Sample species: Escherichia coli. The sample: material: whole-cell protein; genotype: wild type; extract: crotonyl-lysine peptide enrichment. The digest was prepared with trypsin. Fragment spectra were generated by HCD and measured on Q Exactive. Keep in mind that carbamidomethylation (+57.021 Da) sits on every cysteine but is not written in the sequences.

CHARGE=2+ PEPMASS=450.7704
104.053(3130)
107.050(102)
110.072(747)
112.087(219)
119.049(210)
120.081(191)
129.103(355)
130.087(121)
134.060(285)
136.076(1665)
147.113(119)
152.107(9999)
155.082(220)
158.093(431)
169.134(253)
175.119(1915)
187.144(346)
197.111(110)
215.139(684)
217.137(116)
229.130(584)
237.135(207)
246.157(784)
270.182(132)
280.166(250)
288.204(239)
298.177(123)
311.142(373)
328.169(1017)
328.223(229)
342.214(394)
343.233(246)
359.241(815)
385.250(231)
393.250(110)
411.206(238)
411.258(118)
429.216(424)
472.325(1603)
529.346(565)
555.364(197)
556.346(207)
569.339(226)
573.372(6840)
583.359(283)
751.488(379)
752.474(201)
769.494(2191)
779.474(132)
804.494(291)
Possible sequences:
#1 MK[+68.0262]TLIAR, 0.99
Mods: crotonylation on K2 | Molecular formula: C40H73N11O10S | Monoisotopic mass: 899.5263 Da | Precursor mass error: -0.0 ppm | Bonds covered: 6 of 6 | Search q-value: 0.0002 | Order not shown by the fragments: none
Fragment matches:
104.053(3130) = Imm-M
107.050(102) = unassigned
110.072(747) = unassigned
112.087(219) = Imm-R-NH3
119.049(210) = unassigned
120.081(191) = unassigned
129.103(355) = unassigned
130.087(121) = unassigned
134.060(285) = unassigned
136.076(1665) = unassigned
147.113(119) = unassigned
152.107(9999) = unassigned
155.082(220) = unassigned
158.093(431) = y1-NH3
169.134(253) = unassigned
175.119(1915) = y1
187.144(346) = int(TL-CO)
197.111(110) = unassigned
215.139(684) = int(TL)
217.137(116) = unassigned
229.130(584) = y2-NH3
237.135(207) = unassigned
246.157(784) = y2
270.182(132) = int(K[+68.0262]T-CO)
280.166(250) = int(K[+68.0262]T-H2O)
288.204(239) = unassigned
298.177(123) = int(K[+68.0262]T)
311.142(373) = b2-NH3
328.169(1017) = b2
328.223(229) = int(TLI)
342.214(394) = y3-NH3
343.233(246) = unassigned
359.241(815) = y3
385.250(231) = y6 2+
393.250(110) = int(K[+68.0262]TL-H2O)
411.206(238) = b3-H2O
411.258(118) = int(K[+68.0262]TL)
429.216(424) = b3
472.325(1603) = y4
529.346(565) = unassigned
555.364(197) = y5-H2O
556.346(207) = y5-NH3
569.339(226) = unassigned
573.372(6840) = y5
583.359(283) = unassigned
751.488(379) = y6-H2O
752.474(201) = y6-NH3
769.494(2191) = y6
779.474(132) = unassigned
804.494(291) = unassigned